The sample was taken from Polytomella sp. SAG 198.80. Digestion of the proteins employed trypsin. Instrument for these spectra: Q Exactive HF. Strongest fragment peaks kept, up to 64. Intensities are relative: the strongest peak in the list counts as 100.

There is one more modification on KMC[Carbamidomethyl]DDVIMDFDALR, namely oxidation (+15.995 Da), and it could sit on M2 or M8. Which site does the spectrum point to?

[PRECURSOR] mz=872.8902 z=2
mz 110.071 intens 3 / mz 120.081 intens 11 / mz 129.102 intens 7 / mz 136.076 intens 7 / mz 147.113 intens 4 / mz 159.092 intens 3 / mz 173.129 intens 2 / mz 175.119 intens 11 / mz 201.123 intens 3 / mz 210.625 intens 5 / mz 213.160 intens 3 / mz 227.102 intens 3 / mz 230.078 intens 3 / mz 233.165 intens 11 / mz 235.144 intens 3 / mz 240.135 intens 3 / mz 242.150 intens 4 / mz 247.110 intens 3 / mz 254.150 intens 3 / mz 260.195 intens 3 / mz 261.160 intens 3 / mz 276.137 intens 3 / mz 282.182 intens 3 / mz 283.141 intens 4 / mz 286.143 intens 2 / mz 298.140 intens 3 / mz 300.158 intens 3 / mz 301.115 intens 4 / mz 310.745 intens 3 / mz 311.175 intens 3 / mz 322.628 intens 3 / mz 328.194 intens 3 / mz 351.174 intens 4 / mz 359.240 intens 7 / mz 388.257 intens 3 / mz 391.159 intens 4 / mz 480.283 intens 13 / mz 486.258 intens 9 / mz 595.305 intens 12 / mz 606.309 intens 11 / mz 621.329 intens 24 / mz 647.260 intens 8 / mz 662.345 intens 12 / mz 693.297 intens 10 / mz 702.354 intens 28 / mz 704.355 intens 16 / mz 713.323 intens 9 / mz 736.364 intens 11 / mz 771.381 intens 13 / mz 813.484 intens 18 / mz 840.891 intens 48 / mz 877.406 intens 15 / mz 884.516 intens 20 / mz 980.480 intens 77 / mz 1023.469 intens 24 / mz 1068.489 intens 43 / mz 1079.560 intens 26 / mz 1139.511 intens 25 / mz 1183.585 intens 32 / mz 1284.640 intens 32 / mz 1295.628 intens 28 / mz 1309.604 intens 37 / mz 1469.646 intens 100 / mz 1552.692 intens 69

The site is M2, and the peptide is written KM[Oxidation]C[Carbamidomethyl]DDVIMDFDALR. Placement on M2 fits y8 at 980.480, y11 at 1309.604 and y12 at 1469.646; placement on M8 does not.

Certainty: 99%
Fragment annotation: 120.081 Imm-F; 175.119 y1; 276.137 b2; 359.240 y3; 621.329 y5; 736.364 y6; 840.891 precursor-CH4SO++; 980.480 y8; 1079.560 y9; 1309.604 y11; 1469.646 y12